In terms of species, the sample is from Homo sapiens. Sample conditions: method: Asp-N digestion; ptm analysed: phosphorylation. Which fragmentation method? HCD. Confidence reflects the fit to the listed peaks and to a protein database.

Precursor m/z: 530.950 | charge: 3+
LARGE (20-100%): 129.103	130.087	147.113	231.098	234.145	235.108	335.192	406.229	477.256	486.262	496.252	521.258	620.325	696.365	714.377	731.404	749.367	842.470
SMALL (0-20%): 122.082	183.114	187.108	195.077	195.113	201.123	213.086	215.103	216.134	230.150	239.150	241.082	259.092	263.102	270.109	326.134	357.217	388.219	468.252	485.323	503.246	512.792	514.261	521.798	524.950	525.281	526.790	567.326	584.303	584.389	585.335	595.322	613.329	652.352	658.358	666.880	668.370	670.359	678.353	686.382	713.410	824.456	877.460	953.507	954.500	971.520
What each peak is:
147.113,y1 +K
234.145,y2 +S
335.192,y3 +T
406.229,y4 +A
521.258,y5 +D
620.325,y6 +V
749.367,y7 +E
877.460,y8 +K
666.880,y12++
731.404,y13++ +E
259.092,b2 +EE
514.261,b4 +VR
613.329,b5 +V
714.377,b6 +T
842.470,b7 +K
971.520,b8 +E
486.262,b8++
129.103,y1-H2O
130.087,y1-NH3
216.134,y2-H2O
388.219,y4-H2O
503.246,y5-H2O
658.358,y12-NH3++
241.082,b2-H2O
496.252,b4-H2O
595.322,b5-H2O
696.365,b6-H2O
824.456,b7-H2O
953.507,b8-H2O
477.256,b8-H2O++
526.790,b9-H2O++
584.303,b10-H2O++
231.098,a2
585.335,a5
686.382,a6
524.950,prec-H2O+++
183.114,internal-VT-H2O
187.108,internal-VD-CO
201.123,internal-VT
215.103,internal-VD
230.150,internal-TK
485.323,internal-RVTK
Shortlist:
  EEVRVTKEVDATSK	firm, 99%
Theoretical neutral mass: 1589.8261 Da | Matched intensity: 80% | Taxon: Homo sapiens | Observed mass: 1589.828 Da | Stretches of unproven order: V3-R4